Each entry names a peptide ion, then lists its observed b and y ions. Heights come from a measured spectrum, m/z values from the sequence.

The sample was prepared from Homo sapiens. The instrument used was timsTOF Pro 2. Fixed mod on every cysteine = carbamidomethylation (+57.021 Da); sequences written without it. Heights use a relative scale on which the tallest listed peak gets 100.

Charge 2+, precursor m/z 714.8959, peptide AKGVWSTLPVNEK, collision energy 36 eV
    [257.16, 38%] (b3)
    [356.23, 36%] (b4)
    [390.20, 65%] (y3)
    [489.27, 52%] (y4)
    [542.31, 17%] (b5)
    [586.32, 60%] (y5)
    [629.34, 13%] (b6)
    [699.40, 71%] (y6)
    [800.45, 100%] (y7)
    [843.47, 13%] (b8)
    [887.48, 26%] (y8)
    [1073.56, 81%] (y9)
    [1172.63, 30%] (y10)
    [1229.65, 90%] (y11)
    [1282.68, 32%] (b12)

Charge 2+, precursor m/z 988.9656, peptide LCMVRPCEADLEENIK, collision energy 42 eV
    [260.20, 16%] (y2)
    [374.24, 53%] (y3)
    [503.28, 34%] (y4)
    [504.23, 100%] (b4)
    [632.32, 74%] (y5)
    [745.41, 92%] (y6)
    [1046.46, 39%] (b8)
    [1232.52, 40%] (b10)
    [1345.61, 35%] (b11)
    [1603.69, 42%] (b13)

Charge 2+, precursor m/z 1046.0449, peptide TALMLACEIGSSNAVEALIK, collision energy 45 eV
    [260.20, 19%] (y2)
    [286.18, 56%] (b3)
    [373.28, 39%] (y3)
    [417.22, 38%] (b4)
    [444.32, 8%] (y4)
    [530.30, 37%] (b5)
    [573.36, 58%] (y5)
    [601.34, 54%] (b6)
    [672.43, 9%] (y6)
    [743.47, 43%] (y7)
    [761.37, 38%] (b7)
    [857.51, 20%] (y8)
    [890.41, 58%] (b8)
    [944.54, 42%] (y9)
    [1003.50, 31%] (b9)
    [1031.57, 54%] (y10)
    [1060.52, 30%] (b10)
    [1088.59, 100%] (y11)
    [1201.68, 49%] (y12)
    [1330.72, 8%] (y13)
    [1490.75, 28%] (y14)
    [1518.73, 8%] (b15)
    [1561.79, 36%] (y15)
    [1674.87, 26%] (y16)

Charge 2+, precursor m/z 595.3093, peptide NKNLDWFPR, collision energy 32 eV
    [243.15, 29%] (b2)
    [272.17, 42%] (y2)
    [357.19, 41%] (b3)
    [419.24, 39%] (y3)
    [470.27, 22%] (b4)
    [585.30, 6%] (b5)
    [605.32, 63%] (y4)
    [720.35, 65%] (y5)
    [833.43, 23%] (y6)
    [918.45, 32%] (b7)
    [947.47, 100%] (y7)
    [1075.57, 6%] (y8)